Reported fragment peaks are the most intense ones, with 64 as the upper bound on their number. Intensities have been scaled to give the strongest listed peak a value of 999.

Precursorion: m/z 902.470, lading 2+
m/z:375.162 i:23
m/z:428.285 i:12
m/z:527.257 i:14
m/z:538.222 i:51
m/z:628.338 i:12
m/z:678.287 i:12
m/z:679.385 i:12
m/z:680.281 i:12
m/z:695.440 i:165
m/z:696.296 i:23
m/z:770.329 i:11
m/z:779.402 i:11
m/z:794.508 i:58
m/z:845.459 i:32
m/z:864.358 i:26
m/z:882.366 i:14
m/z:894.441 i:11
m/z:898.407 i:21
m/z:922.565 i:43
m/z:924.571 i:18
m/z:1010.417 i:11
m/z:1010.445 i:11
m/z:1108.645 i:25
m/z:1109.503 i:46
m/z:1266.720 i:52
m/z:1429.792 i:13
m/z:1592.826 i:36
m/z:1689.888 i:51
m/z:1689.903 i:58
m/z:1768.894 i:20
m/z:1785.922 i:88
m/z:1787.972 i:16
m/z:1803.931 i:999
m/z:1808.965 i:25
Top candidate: NPYYGTWQVPGIALPK - 0.99
PTMs: none; Molecular formula: C87H126N20O22; Theoretical neutral mass: 1802.9356 Da; Intensity explained: 84%; Backbone bonds with an ion: 9 of 15; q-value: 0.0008; Precursor neutral mass: 1802.925 Da; Peptide ends: one end was not made by the enzyme; Residues the ladder does not order: G5-T6, P10-I12, A13-K16
Peak annotations: 1803.931 p+; 695.440 y7+; 1689.903 y15+; 794.508 y8+; 1266.720 y12+; 538.222 b4+; 1109.503 b9+; 922.565 y9+; 1592.826 y14+; 845.459 y15++; 864.358 b7-H2O+; 1108.645 y10+; 696.296 b6+; 375.162 b3+; 882.366 b7+; 1429.792 y13+; 678.287 b6-H2O+; 428.285 y4+; 1010.445 b8+

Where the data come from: The protease here was trypsin. Instrument: timsTOF Pro; fragmentation: CID.